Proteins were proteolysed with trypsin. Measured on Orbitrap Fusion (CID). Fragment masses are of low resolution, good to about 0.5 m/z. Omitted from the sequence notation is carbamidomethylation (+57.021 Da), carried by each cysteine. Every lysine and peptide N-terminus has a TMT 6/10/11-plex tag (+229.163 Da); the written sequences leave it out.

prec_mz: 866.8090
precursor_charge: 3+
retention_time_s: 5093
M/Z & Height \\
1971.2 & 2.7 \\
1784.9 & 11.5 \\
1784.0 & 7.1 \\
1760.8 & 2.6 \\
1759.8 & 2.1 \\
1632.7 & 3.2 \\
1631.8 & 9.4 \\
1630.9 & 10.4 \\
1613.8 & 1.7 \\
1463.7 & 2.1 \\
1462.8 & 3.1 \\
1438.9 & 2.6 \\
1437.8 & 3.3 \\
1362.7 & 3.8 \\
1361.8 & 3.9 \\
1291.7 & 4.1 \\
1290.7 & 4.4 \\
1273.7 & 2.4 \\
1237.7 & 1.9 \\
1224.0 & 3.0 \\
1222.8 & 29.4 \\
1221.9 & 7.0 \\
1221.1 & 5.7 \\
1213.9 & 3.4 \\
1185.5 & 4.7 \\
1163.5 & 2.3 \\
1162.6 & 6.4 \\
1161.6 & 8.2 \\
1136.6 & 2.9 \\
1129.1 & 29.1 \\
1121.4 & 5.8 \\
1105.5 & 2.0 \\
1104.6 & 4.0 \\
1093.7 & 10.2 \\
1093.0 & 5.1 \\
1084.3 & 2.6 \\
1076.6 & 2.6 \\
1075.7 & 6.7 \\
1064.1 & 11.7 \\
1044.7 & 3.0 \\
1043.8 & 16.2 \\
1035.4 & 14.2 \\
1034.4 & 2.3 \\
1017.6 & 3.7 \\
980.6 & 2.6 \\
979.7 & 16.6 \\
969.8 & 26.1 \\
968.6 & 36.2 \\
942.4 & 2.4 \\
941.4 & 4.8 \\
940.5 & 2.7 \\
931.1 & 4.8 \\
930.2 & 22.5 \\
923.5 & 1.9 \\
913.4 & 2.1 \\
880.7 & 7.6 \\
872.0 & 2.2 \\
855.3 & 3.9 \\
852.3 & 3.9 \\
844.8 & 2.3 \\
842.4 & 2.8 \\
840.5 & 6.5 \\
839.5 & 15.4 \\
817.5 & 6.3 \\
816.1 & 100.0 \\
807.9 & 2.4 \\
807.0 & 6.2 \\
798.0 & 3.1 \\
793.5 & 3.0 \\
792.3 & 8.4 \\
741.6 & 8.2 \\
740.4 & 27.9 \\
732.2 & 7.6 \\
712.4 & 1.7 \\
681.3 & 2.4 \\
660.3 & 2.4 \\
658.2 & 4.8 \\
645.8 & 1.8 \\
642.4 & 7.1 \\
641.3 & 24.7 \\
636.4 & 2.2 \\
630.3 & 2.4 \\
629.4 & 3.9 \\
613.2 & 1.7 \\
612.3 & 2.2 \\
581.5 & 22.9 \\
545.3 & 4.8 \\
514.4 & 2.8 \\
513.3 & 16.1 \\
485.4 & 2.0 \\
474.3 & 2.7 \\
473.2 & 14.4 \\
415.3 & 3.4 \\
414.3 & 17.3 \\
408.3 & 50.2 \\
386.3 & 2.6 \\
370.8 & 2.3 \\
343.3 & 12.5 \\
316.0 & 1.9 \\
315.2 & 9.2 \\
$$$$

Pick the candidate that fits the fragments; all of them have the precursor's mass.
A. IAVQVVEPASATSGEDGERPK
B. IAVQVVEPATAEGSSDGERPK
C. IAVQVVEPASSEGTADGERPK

(B)
The number of matched b and y ions is 25 for A, 34 for B and 25 for C.

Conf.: 99%
Fragment assignments:
816.1 y14 2+
408.3 y5 2+
968.6 b7
1129.1 y20 2+
740.4 b5
969.8 b7 iso1
641.3 b4
581.5 y9 2+ or y15-H2O 3+
930.2 y16 2+
414.3 b2
979.7 y17 2+
1043.8 y18 2+
513.3 b3
839.5 b6
473.2 y2
343.3 b1
1630.9 y14
1631.8 y14 iso1
315.2 a1 or y3 2+
1161.6 y9
741.6 b5 iso1
642.4 b4 iso1
1784.0 b16
840.5 b6 iso1
1162.6 y9 iso1
1093.0 y19 2+
1104.6 y8
1361.8 y11
629.4 y3
1362.7 y11 iso1
1017.6 y7
415.3 b2 iso1
1437.8 b12
1462.8 y12
1136.6 b9
514.4 b3 iso1
940.5 a7
474.3 y2 iso1
1438.9 b12 iso1
386.3 a2
1760.8 y15 iso1
681.3 y11 2+
1463.7 y12 iso1
913.4 y6-NH3
1759.8 y15
1105.5 y8 iso1
485.4 a3
1237.7 b10